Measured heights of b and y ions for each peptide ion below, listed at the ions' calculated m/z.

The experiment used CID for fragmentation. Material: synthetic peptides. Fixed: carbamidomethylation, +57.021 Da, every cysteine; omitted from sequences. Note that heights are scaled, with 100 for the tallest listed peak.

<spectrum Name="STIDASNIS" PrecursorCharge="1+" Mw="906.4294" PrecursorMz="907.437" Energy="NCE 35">
<x>488.2351 491.2460 575.2672 606.2729 689.3101 719.3570 802.3941</x>
<y>2 3 2 8 14 5 100</y>
<ann>"b5+" "y5+" "b6+" "y6+" "b7+" "y7+" "b8+"</ann>
</spectrum>

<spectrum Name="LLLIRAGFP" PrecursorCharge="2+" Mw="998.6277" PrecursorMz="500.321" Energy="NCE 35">
<x>227.1754 340.2595 387.2371 442.7895 443.7791 453.3435 547.2987 660.3828 773.4669 886.5509</x>
<y>41 43 27 1 3 37 100 54 73 1</y>
<ann>"b2+" "b3+" "y7++" "b8++" "y8++" "b4+" "y5+" "y6+" "y7+" "y8+"</ann>
</spectrum>

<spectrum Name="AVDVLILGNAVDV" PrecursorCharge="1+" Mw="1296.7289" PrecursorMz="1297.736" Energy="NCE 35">
<x>498.2922 611.3763 687.3672 724.4603 781.4818 800.4512 895.5247 913.5353 966.5618 1065.6302 1180.6572 1226.6991</x>
<y>3 11 15 24 9 5 19 5 100 84 63 2</y>
<ann>"b5+" "b6+" "y7+" "b7+" "b8+" "y8+" "b9+" "y9+" "b10+" "b11+" "b12+" "y12+"</ann>
</spectrum>

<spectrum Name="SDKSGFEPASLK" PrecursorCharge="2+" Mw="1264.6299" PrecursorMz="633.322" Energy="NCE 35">
<x>260.1969 331.1612 347.2289 418.2660 475.2147 503.7274 515.3188 532.2928 560.2695 589.8062 622.2831 644.3614 751.3257 791.4298 848.4512 919.4156 935.4833 1006.4476 1063.5782 1119.5317</x>
<y>2 9 5 15 4 1 46 93 1 7 7 9 20 15 67 4 100 5 3 11</y>
<ann>"y2+" "b3+" "y3+" "y4+" "b5+" "b10++" "y5+" "y10++" "b11++" "y11++" "b6+" "y6+" "b7+" "y7+" "y8+" "b9+" "y9+" "b10+" "y10+" "b11+"</ann>
</spectrum>

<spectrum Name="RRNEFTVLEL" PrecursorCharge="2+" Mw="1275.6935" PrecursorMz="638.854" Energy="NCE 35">
<x>261.1445 313.2095 352.1854 374.2286 402.7092 427.2524 452.2434 473.2970 508.7854 556.2950 560.8035 573.3067 574.3447 703.3634 721.4131 903.4796 1016.5636 1145.6062</x>
<y>8 3 3 3 9 13 16 2 69 8 4 100 37 2 4 3 7 2</y>
<ann>"y2+" "b2+" "b5++" "y3+" "b6++" "b3+" "b7++" "y4+" "b8++" "b4+" "y9++" "b9++" "y5+" "b5+" "y6+" "b7+" "b8+" "b9+"</ann>
</spectrum>

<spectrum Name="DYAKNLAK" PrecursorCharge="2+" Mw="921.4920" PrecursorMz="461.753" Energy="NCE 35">
<x>147.1128 218.1499 279.0975 322.7081 331.2340 350.1347 353.1819 404.2398 445.2769 573.3719 592.2725 644.4090 705.3566 776.3937</x>
<y>8 4 21 11 2 4 2 100 21 21 2 60 6 16</y>
<ann>"y1+" "y2+" "b2+" "y6++" "y3+" "b3+" "b6++" "y7++" "y4+" "y5+" "b5+" "y6+" "b6+" "b7+"</ann>
</spectrum>

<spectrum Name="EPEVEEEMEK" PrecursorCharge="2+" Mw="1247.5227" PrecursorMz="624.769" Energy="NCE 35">
<x>276.1554 407.1959 511.7210 536.2385 665.2811 794.3237 893.3921 973.3819 1022.4347</x>
<y>7 12 8 24 59 100 15 2 4</y>
<ann>"y2+" "y3+" "y8++" "y4+" "y5+" "y6+" "y7+" "b8+" "y8+"</ann>
</spectrum>

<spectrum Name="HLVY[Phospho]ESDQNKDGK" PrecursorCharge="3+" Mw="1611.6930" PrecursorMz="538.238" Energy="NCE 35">
<x>204.1343 251.1503 319.1612 345.1825 350.2187 402.6960 446.2120 447.2562 462.6786 510.7332 526.7079 561.2991 593.2484 632.2481 647.7768 681.7823 689.3577 705.2903 722.2909 733.8010 738.3243 804.3846 809.3229 891.4166 924.3499 1052.4084 1166.4514</x>
<y>33 20 5 5 6 5 16 8 2 3 42 4 3 10 4 34 5 100 15 6 26 1 3 2 12 3 2</y>
<ann>"y2+" "b2+" "y3+" "y6++" "b3+" "y7++" "y8++" "y4+" "b7++" "y9++" "b8++" "y5+" "b4+" "y10++" "b10++" "y11++" "y6+" "b11++" "b5+" "b12++" "y12++" "y7+" "b6+" "y8+" "b7+" "b8+" "b9+"</ann>
</spectrum>

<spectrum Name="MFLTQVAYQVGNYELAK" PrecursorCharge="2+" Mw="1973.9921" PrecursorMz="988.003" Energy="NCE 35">
<x>331.2340 392.2002 460.2766 493.2479 621.3065 623.3399 677.8537 720.3749 737.3828 741.8830 791.4120 792.4069 794.4043 848.9489 893.4727 922.4831 954.4753 1021.5313 1082.5339 1181.6023 1184.5946 1238.6238 1255.6317 1352.6667 1354.7002 1482.7587 1515.7301 1583.8064 1644.7727 1757.8567 1828.8938</x>
<y>5 2 11 4 5 10 1 17 23 2 17 14 100 5 48 2 23 39 23 48 53 16 68 5 25 8 7 4 6 7 6</y>
<ann>"y3+" "b3+" "y4+" "b4+" "b5+" "y5+" "y12++" "b6+" "y6+" "y13++" "b7+" "y14++" "y7+" "y15++" "y8+" "y16++" "b8+" "y9+" "b9+" "b10+" "y10+" "b11+" "y11+" "b12+" "y12+" "y13+" "b13+" "y14+" "b14+" "b15+" "b16+"</ann>
</spectrum>

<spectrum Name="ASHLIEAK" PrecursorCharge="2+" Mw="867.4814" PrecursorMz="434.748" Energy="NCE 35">
<x>147.1128 159.0764 218.1499 261.6554 296.1353 326.1767 347.1925 355.7134 361.6952 399.2294 409.2194 460.2766 522.3035 573.3607 651.3461 710.4196 722.3832</x>
<y>5 1 51 3 11 2 8 100 2 18 15 15 8 22 52 7 7</y>
<ann>"y1+" "b2+" "y2+" "b5++" "b3+" "b6++" "y3+" "y6++" "b7++" "y7++" "b4+" "y4+" "b5+" "y5+" "b6+" "y6+" "b7+"</ann>
</spectrum>

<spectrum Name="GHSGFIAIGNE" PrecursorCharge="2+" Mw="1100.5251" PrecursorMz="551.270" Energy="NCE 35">
<x>243.6084 262.1034 319.1248 392.2110 420.7218 432.2089 477.7432 486.2096 503.2460 522.7591 599.2936 616.3301 670.3307 763.3985 783.4148 840.4363 954.4792</x>
<y>2 6 31 8 4 29 15 36 27 6 25 6 44 2 100 13 10</y>
<ann>"b5++" "y2+" "y3+" "b8++" "b9++" "y4+" "b10++" "b5+" "y5+" "y10++" "b6+" "y6+" "b7+" "y7+" "b8+" "b9+" "b10+"</ann>
</spectrum>

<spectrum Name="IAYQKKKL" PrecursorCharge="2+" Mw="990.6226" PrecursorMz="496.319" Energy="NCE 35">
<x>185.1284 260.1969 348.1918 388.2918 404.2580 430.7713 439.7766 476.2504 516.3868 604.3453 644.4454 732.4403 807.5087 860.5353 878.5458</x>
<y>7 11 3 9 50 100 67 5 5 5 5 14 16 1 6</y>
<ann>"b2+" "y2+" "b3+" "y3+" "y6++" "b7++" "y7++" "b4+" "y4+" "b5+" "y5+" "b6+" "y6+" "b7+" "y7+"</ann>
</spectrum>